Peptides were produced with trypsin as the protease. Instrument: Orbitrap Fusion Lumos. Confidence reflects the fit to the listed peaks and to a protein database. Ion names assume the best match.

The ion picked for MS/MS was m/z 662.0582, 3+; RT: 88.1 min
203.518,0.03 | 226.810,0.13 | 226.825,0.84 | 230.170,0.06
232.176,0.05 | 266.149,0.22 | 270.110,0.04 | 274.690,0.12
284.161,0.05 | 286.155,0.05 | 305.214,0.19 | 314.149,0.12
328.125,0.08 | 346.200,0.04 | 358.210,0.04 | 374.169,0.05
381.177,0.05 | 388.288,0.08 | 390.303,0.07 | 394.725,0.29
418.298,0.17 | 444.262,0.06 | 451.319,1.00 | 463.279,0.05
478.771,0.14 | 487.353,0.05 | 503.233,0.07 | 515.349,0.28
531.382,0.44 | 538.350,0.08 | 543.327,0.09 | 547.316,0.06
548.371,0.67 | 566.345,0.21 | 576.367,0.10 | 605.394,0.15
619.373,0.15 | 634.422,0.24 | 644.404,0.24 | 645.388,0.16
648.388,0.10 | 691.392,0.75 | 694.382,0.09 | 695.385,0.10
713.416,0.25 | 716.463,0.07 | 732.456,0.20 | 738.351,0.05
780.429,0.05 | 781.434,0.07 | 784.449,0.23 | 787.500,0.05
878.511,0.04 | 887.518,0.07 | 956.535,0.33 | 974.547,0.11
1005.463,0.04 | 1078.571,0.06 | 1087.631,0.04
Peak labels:
y1 +K[TMTpro]	451.319
y2 +D	566.345
y3 +F	713.416
y4 +A	784.449
b2 +[TMTpro]-TG	463.279
b3 +I	576.367
b4 +D	691.392
b6 +PV	887.518
b7 +S	974.547
b8 +L	1087.631
b7-H2O	956.535
a3	548.371
int PVS-H2O	266.149
int PVS	284.161
tag ion	305.214
Best candidate: [TMTpro]-TGIDPVSLIAFDK[TMTpro], very high
Calculated monoisotopic mass: 1983.1538 Da
Error: -0.5 ppm
Explained intensity: 44%
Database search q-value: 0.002
Peptide ends: one end was not made by the enzyme
Order taken from the database: T1-G2, P5-V6